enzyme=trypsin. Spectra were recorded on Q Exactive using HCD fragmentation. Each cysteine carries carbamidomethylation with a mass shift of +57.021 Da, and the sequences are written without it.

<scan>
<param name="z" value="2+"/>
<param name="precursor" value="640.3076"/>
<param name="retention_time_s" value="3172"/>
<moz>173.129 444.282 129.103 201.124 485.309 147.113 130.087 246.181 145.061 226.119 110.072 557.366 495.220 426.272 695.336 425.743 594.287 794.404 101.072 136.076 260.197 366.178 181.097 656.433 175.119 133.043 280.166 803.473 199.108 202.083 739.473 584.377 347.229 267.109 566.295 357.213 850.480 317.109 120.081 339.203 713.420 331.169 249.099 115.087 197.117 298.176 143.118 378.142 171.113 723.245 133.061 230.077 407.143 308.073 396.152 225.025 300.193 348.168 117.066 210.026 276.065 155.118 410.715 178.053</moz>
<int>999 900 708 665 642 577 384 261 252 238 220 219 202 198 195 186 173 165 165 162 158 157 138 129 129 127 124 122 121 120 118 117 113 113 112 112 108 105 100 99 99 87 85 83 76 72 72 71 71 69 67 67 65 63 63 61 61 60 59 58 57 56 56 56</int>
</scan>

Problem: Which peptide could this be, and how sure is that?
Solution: SGGDCM(+15.99)VLPTVK, probability 99%

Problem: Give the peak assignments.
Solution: 117.07: a2; 129.10: y1-H2O; 130.09: y1-NH3; 133.04: immonium C(cam); 145.06: b2; 147.11: y1; 202.08: b3; 230.08: int(GGD); 246.18: y2; 280.17: int(PTV-H2O); 298.18: int(PTV); 317.11: b4; 347.23: y3; 407.14: int(CM(+15.99)V); 426.27: y4-H2O; 444.28: y4; 557.37: y5; 656.43: y6; 723.25: b7; 739.47: y7-CH4SO; 803.47: y7

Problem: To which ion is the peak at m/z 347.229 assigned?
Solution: Identity of m/z 347.229: y3 - the last 3 residues (TVK), charge 1+.

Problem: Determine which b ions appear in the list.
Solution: b2, b3, b4 and b7.

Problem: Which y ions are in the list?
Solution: y1, y2, y3, y4, y5, y6 and y7.